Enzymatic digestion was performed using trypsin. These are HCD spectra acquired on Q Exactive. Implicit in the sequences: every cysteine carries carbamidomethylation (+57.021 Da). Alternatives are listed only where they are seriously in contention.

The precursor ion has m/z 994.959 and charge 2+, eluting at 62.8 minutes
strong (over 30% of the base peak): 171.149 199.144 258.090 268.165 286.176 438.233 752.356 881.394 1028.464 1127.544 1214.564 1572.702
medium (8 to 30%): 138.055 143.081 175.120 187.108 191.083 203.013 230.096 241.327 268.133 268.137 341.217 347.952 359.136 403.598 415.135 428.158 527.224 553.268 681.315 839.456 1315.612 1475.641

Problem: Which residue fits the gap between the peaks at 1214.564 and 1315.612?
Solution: That is a gap of 101.048, so it matches threonine (T) (residue mass 101.048).

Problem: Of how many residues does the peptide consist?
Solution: It contains 18 residues.

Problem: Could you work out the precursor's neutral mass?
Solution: 1987.903 Da = 2 × (m/z − 1.00728).

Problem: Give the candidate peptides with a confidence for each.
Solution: VVSMPCTSVFEAQDAGYK
How sure: very high

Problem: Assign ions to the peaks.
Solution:
- b3, 286.176
- b3-H2O, 268.165
- b2, 199.144
- y14, 1572.702
- y9, 1028.464
- y11, 1214.564
- y7, 752.356
- a2, 171.149
- int. PC, 258.090
- y8, 881.394
- y4, 438.233
- y10, 1127.544
- y12, 1315.612
- y6, 681.315
- int. PC-CO, 230.096
- y5, 553.268
- y13, 1475.641
- int. PCT, 359.136
- int. VS, 187.108

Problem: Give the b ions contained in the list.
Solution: b2 and b3.

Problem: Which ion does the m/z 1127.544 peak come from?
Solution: Peak m/z 1127.544 -> y10: the last 10 residues (VFEAQDAGYK), charge 1+.